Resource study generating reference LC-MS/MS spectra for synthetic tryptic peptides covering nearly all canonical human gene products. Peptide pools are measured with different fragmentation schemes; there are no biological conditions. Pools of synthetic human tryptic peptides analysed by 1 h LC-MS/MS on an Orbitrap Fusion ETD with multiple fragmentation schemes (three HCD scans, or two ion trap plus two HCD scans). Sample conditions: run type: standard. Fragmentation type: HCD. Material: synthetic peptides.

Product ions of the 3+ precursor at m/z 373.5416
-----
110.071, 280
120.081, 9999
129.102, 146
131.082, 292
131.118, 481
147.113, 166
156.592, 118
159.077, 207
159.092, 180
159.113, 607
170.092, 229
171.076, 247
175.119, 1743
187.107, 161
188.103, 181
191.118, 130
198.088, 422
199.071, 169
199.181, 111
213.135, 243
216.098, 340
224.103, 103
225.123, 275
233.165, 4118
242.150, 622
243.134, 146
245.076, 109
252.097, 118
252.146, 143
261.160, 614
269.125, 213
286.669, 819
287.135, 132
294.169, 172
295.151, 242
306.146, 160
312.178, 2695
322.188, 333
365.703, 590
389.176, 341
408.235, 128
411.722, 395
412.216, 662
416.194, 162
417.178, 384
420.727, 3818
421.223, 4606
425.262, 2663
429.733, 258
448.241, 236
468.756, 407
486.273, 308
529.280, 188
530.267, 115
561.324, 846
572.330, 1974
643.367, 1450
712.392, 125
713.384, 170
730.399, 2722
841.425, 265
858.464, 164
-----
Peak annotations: imm. F at 120.081, y7-NH3++ at 421.223, a2 at 233.165, y7-H2O++ at 420.727, y6 at 730.399, y2 at 312.178, y3 at 425.262, y4 at 572.330, y1 at 175.119, y5 at 643.367, y4++ at 286.669, internal-LQ at 242.150, b2 at 261.160, y6++ at 365.703, internal-QS-H2O at 198.088, internal-QS at 216.098, y5++ at 322.188, y8++ at 486.273, internal-SA-CO at 131.082, imm. H at 110.071, y7-NH3 at 841.425, y7++ at 429.733, y3++ at 213.135, y2-NH3 at 295.151, internal-QSA-H2O at 269.125, internal-SA at 159.077, b5-H2O at 529.280, internal-QS-CO at 188.103, y2-H2O at 294.169, y7 at 858.464, internal-SAF at 306.146, internal-QSA at 287.135, y3-NH3 at 408.235, y6-H2O at 712.392, y2++ at 156.592
What it could be:
1. FLQSAFLHR [firm, 99%]
Modified residues: none
Theoretical neutral mass: 1117.6033 Da
Precursor mass error: -0.3 ppm
Explained intensity: 86%